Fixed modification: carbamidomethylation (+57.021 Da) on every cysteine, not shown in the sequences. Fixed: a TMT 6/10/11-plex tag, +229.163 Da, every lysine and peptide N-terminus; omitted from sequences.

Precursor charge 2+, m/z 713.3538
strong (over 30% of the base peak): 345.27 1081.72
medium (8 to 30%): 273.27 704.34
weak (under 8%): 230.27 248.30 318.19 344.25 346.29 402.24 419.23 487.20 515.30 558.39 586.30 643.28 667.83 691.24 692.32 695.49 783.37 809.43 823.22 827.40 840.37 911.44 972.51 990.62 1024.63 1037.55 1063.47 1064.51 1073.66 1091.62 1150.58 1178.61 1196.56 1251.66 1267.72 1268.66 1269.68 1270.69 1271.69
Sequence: N[Deamidated]GLAGPSYTCR, probability 99%
Modifications: deamidation on N1 | Formula: C57[13C]4H97N16[15N]O20S | Error: +0.7 ppm | Share of listed intensity explained: 75% | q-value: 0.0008 | Organism: Paratrimastix pyriformis | Residues the ladder does not order: P6-S7
Explained peaks: y6 (783.37), y7 (840.37), y8 (911.44), y10 (1081.72), b1 (345.27), b2 (402.24), b3 (515.30), b4 (586.30), b5 (643.28), b7 (827.40), b8 (990.62), b9 (1091.62), b10 (1251.66), b7-H2O (809.43), b8-H2O (972.51), a3 (487.20), parent-H2O(2+) (704.34)

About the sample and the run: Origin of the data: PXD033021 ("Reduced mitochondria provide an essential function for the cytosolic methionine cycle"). The origin of the sample is Paratrimastix pyriformis. Conditions of this sample: material: cells; tmt channels: differential centrifugation subcellular fractions (LOPIT). Enzyme: trypsin. Data were collected with CID fragmentation on Orbitrap Fusion. Low-resolution MS/MS; allow 0.5 m/z on fragment masses.